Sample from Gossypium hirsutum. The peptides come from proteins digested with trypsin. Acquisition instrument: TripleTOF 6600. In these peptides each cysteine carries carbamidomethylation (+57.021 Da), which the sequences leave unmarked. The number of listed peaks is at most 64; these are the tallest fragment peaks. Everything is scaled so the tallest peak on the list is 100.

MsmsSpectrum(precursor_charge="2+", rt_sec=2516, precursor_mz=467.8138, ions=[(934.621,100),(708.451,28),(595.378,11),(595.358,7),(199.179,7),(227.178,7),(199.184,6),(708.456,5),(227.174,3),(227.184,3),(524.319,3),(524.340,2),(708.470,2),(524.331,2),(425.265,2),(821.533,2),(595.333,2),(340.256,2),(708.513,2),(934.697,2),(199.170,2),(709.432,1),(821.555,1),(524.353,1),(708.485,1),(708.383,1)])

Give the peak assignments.
mz,ion
934.621,prec
708.451,y6
595.358,y5
199.179,a2
227.174,b2
524.331,y4
425.265,y3
821.533,y7
340.256,b3

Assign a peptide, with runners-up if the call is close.
LIIAVLHR
P(correct): 99%

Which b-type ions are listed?
b2 and b3.